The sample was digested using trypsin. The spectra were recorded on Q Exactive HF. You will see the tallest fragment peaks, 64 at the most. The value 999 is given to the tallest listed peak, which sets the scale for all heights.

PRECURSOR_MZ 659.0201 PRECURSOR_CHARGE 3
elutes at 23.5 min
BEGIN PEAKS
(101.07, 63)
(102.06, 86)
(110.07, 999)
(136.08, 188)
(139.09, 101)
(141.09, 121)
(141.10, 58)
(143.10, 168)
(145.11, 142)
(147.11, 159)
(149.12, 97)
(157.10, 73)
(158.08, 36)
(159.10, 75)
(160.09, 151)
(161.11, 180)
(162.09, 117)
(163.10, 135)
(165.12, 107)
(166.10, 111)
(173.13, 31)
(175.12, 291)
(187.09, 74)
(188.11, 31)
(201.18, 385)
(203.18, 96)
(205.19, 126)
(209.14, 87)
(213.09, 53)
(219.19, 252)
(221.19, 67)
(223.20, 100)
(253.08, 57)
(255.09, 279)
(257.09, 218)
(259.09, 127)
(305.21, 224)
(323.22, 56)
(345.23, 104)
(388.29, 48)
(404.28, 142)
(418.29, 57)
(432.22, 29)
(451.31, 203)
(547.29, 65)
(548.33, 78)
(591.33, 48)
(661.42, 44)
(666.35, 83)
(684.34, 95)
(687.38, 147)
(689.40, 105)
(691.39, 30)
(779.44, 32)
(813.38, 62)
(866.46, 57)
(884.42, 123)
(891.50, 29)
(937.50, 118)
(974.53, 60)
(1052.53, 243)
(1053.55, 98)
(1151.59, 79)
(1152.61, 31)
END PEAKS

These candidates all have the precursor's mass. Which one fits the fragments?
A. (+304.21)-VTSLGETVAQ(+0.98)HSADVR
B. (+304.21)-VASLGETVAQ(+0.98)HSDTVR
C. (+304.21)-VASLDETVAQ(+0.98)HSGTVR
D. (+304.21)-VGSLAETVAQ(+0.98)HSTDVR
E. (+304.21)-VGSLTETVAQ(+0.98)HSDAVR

Option E: (+304.21)-VGSLTETVAQ(+0.98)HSDAVR.

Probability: 99%
Peak identities:
| m/z | ion |
|---|---|
| 110.07 | imm(H) |
| 175.12 | y1 |
| 404.28 | b1 |
| 884.42 | y8 |
| 345.23 | y3 |
| 684.34 | y6 |
| 102.06 | imm(E) |
| 548.33 | b3 |
| 547.29 | y5 |
| 813.38 | y7 |
| 974.53 | b7-H2O |
| 661.42 | b4 |
| 891.50 | b6 |